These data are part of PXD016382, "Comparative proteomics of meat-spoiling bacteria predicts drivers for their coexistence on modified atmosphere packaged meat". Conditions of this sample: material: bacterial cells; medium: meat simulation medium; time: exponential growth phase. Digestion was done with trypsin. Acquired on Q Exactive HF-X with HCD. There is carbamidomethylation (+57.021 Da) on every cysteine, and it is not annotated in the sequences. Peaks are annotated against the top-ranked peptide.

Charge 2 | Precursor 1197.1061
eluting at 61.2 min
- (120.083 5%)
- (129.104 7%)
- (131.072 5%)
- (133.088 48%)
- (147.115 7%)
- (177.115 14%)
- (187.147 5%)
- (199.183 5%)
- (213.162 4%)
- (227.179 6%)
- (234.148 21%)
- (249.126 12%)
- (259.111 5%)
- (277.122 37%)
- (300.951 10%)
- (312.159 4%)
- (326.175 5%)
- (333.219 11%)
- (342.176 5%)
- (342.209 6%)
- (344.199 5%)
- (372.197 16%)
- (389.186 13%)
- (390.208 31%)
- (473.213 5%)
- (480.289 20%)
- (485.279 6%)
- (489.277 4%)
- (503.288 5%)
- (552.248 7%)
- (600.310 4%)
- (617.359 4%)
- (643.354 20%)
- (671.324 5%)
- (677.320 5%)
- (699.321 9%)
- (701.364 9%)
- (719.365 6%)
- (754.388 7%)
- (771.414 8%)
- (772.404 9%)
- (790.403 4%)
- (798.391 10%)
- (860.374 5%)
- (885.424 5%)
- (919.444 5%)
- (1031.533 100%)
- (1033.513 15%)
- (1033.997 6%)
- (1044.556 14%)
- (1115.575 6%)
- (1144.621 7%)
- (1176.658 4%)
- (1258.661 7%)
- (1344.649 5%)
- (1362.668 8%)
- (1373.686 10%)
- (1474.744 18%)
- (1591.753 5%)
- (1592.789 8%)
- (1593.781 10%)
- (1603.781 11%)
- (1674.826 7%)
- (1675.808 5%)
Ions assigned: 120.083 imm F | 129.104 y1-H2O | 147.115 y1 | 199.183 int(LL-CO) | 227.179 int(LL) | 234.148 y2 | 249.126 a2 | 259.111 b2-H2O | 277.122 b2 | 333.219 y3 | 342.209 int(LLD) | 372.197 b3-H2O | 389.186 int(PYQ) | 390.208 b3 | 480.289 y4 | 485.279 b4-H2O | 489.277 int(FLLD) | 503.288 b4 | 552.248 int(PYQY) | 600.310 b5-H2O | 643.354 y5 | 699.321 int(PYQYF) | 701.364 b6-H2O | 719.365 b6 | 754.388 y6-NH3 | 771.414 y6 | 772.404 b7-H2O | 790.403 b7 | 798.391 int(PYQYFV) | 919.444 b8 | 1031.533 y8 | 1144.621 y9 | 1258.661 y10 | 1344.649 b12-H2O | 1362.668 b12 | 1373.686 y11 | 1474.744 y12 | 1603.781 y13 | 1674.826 y14
Best match: EFLLDTAETN(+0.98)NIPYQYFVSK, 85%
Chemical formula: C111H161N23O36
Monoisotopic mass: 2392.1475 Da
Mass error: +21.0 ppm
Share of listed intensity explained: 70%
Bond coverage: 16 of 19
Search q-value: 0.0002
Residues whose order the peaks leave open: E1-F2, D5-T6, P13-Y14